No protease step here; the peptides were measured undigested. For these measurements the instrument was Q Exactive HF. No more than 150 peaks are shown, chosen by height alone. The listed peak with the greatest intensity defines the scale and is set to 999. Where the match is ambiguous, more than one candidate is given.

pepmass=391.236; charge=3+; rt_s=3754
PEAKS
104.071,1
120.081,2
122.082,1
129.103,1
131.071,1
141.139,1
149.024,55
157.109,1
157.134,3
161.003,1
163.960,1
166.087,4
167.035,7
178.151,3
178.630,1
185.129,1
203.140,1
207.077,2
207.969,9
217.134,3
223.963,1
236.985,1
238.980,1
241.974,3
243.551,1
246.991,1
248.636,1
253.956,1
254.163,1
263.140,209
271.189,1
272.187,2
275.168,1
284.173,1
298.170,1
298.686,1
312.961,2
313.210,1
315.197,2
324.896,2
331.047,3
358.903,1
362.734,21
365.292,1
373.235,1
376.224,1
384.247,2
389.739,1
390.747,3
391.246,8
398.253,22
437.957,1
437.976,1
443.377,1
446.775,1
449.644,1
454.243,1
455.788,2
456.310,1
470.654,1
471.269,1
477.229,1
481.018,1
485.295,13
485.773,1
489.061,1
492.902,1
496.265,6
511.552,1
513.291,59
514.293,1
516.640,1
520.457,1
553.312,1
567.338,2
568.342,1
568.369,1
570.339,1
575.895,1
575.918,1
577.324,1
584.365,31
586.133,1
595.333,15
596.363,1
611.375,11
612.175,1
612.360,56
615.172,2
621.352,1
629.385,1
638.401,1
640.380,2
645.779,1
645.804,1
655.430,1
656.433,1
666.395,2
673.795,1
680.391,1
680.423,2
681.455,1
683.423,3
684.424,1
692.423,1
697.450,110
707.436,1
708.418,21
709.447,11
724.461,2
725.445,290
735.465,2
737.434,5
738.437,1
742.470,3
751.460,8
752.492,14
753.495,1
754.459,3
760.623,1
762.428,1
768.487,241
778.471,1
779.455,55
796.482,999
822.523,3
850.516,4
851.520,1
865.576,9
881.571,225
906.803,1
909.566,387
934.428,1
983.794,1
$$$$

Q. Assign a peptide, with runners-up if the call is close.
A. RRAEVLALPF [99%]

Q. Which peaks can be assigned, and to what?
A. 120.08 is Imm-F, 157.11 is b2++, 157.13 is int(LA-CO), 166.09 is y1, 185.13 is int(LA), 248.64 is b4-NH3++, 263.14 is y2, 298.17 is b5-NH3++, 313.21 is b2, 376.22 is y3, 384.25 is b3, 446.78 is b8-NH3++, 485.30 is a4, 496.27 is b4-NH3, 513.29 is b4, 514.29 is b4 isotope, 584.37 is a5, 595.33 is b5-NH3, 612.36 is b5, 697.45 is a6, 707.44 is b6-H2O, 708.42 is b6-NH3, 725.45 is b6, 768.49 is a7, 778.47 is b7-H2O, 779.46 is b7-NH3, 796.48 is b7, 881.57 is a8, 909.57 is b8

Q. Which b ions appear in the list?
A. b2, b3, b4, b5, b6, b7 and b8.